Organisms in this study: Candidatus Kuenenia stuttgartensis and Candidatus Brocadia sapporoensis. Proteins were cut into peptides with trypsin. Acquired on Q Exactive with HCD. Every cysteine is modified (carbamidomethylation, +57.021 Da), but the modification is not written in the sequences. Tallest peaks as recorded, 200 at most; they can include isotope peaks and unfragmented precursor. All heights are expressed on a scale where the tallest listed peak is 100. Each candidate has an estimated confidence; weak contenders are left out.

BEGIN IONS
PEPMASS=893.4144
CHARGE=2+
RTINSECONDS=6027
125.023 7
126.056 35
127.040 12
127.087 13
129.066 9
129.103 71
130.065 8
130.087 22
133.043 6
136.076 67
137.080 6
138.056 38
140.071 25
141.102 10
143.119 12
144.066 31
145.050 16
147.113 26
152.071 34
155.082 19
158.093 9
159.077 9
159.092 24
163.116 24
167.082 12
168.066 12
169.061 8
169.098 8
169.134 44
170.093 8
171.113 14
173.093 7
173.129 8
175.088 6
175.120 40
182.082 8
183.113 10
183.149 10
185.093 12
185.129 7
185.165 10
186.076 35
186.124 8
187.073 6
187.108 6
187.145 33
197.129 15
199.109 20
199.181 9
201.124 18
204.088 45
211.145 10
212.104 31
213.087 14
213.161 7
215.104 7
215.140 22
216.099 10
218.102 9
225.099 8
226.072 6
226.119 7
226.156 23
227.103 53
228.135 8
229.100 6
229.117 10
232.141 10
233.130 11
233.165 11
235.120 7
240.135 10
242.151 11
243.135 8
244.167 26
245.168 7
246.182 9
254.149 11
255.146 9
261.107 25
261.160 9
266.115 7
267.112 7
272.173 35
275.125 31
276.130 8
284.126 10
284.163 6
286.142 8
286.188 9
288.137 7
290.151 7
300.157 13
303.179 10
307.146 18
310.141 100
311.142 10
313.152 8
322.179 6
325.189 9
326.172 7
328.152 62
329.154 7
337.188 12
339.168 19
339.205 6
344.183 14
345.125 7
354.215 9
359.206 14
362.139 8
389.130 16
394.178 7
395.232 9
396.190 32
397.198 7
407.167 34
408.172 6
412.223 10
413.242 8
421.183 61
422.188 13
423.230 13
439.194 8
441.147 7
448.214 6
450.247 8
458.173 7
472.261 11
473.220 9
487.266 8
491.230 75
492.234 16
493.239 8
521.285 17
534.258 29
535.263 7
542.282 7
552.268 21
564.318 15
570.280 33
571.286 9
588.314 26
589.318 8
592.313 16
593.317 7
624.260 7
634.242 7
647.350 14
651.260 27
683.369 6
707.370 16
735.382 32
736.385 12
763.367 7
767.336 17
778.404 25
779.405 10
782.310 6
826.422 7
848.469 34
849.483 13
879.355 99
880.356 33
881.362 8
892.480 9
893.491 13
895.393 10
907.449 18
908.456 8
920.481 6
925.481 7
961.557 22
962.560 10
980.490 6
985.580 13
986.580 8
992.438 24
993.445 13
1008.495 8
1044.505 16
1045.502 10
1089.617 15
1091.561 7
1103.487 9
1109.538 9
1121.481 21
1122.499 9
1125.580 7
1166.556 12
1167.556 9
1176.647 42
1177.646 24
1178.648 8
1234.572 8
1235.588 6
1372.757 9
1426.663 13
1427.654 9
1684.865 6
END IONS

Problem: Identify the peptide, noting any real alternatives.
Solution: [-17.0265]-QIPETIELPMCPSCK
Confidence: fairly confident, 90%

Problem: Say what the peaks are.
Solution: y1-H2O at 129.103; y1-NH3 at 130.087; imm C(cam) at 133.043; y1 at 147.113; a2 at 197.129; y2 at 307.146; b3 at 322.179; y3 at 394.178; y4-H2O at 473.220; y4 at 491.230; y4 isotope at 492.234; y4 2nd isotope at 493.239; b5-H2O at 534.258; b5-H2O isotope at 535.263; b5 at 552.268; y5 at 651.260; y7 at 879.355; y7 isotope at 880.356; y7 2nd isotope at 881.362; y8 at 992.438; y8 isotope at 993.445; y9 at 1121.481; y10 at 1234.572

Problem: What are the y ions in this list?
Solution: y1, y2, y3, y4, y5, y7, y8, y9 and y10.

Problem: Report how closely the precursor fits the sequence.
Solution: Error -0.3 ppm vs. calculated m/z 893.4146.

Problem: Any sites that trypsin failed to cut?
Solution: Zero missed sites.

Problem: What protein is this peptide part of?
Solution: Uncharacterized protein (KsCSTR_31520, Q1Q4X7, Kuenenia stuttgartiensis), residues 46 to 60; it is shared, with other genes numbering 1.